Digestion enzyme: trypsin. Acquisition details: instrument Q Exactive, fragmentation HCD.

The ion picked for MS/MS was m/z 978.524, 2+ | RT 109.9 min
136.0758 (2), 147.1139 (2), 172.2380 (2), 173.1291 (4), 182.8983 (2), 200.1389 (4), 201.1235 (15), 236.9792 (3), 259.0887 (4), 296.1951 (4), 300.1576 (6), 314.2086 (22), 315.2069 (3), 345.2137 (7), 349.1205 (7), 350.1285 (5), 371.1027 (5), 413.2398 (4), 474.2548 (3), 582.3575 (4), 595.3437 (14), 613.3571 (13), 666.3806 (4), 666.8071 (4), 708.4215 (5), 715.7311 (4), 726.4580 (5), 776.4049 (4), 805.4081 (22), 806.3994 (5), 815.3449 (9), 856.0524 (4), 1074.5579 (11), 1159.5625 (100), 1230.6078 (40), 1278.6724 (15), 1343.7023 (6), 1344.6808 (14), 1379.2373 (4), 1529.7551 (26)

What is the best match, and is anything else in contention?
SLLIGELAPEQPSFEPTK
How sure: secure, 99%

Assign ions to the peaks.
147.1139,y1
345.2137,y3
474.2548,y4
805.4081,y7
1159.5625,y10
1230.6078,y11
1343.7023,y12
1529.7551,y14
201.1235,b2
314.2086,b3
613.3571,b6
296.1951,b3-18
595.3437,b6-18
708.4215,b7-18
173.1291,a2
300.1576,internal IGE
413.2398,internal LIGE